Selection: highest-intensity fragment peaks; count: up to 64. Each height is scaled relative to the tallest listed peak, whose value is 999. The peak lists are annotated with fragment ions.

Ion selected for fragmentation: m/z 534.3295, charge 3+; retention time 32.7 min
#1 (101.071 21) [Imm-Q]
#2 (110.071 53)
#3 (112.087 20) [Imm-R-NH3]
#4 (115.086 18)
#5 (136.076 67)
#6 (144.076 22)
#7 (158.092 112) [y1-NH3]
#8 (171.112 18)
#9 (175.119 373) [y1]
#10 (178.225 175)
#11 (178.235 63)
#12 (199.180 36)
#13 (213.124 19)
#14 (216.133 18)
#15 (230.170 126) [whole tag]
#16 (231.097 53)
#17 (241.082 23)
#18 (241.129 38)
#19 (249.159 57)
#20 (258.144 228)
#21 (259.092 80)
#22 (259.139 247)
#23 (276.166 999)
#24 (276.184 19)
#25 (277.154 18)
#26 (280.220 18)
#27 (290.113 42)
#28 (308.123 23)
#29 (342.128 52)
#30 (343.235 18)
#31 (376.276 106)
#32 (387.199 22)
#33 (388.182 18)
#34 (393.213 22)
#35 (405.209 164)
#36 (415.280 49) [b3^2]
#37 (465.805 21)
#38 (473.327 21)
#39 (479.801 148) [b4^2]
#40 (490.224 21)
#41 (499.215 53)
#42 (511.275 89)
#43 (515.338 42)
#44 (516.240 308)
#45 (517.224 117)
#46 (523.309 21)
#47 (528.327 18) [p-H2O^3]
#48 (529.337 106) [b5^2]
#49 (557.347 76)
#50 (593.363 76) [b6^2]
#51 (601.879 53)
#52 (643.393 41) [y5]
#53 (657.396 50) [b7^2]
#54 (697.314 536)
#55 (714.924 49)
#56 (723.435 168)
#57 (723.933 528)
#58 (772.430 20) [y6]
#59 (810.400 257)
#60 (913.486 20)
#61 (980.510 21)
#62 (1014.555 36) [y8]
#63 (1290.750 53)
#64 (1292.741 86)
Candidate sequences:
#1 (tmt)-K(tmt)LEEVQQLR 0.99
Modifications: a TMT 6/10/11-plex tag on the N-terminus and a TMT 6/10/11-plex tag on K1
Calculated mass: 1599.9714 Da
Matched intensity: 18%
Backbone bonds with an ion: 7 of 8
Order taken from the database: L2-E3

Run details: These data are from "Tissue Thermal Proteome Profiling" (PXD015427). The sample derives from Rattus norvegicus. For digestion, trypsin was used. The measurements used Q Exactive as the mass spectrometer and HCD for fragmentation.